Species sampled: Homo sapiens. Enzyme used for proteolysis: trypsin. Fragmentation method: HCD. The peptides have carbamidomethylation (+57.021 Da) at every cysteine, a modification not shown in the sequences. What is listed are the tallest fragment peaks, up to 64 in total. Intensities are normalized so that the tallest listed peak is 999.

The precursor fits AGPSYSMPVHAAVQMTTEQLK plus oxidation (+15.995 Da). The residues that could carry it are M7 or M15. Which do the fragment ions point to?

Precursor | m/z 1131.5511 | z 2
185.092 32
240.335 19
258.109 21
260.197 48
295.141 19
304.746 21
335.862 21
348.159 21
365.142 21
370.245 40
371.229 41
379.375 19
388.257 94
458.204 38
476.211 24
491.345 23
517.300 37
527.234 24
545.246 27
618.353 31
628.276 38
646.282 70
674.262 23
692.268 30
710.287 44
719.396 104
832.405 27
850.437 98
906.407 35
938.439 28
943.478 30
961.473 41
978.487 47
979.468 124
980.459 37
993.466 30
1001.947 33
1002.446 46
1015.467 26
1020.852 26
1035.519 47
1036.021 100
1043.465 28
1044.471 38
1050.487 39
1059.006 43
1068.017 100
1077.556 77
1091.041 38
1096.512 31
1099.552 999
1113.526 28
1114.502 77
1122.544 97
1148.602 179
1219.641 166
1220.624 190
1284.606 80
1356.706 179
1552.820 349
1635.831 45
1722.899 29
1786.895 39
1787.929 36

Result: site M7, AGPSYSM[Oxidation]PVHAAVQMTTEQLK. Agreement with y10 at 1148.602, y12 at 1356.706 and y14 at 1552.820 is found for M7 but not for M15.

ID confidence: 99%
Marked peaks:
internal-PS: 185.092
internal-EQ: 258.109
y2: 260.197
b4-H2O: 295.141
internal-PSY: 348.159
y3-H2O: 370.245
y3-NH3: 371.229
y3: 388.257
b5-H2O: 458.204
b5: 476.211
y4: 517.300
y5: 618.353
b7-CH4SO: 646.282
b7-H2O: 692.268
b7: 710.287
y6: 719.396
y7: 850.437
b9: 906.407
y8-NH3: 961.473
y8: 978.487
b10-CH4SO: 979.468
b19 2+: 1001.947
b19 2+ isotope: 1002.446
a10: 1015.467
b10: 1043.465
y19-NH3 2+: 1059.006
y9: 1077.556
precursor-CH4SO 2+: 1099.552
b11: 1114.502
precursor-H2O 2+: 1122.544
y10: 1148.602
y11: 1219.641
b13: 1284.606
y12: 1356.706
y14: 1552.820
y16-CH4SO: 1722.899
y16: 1786.895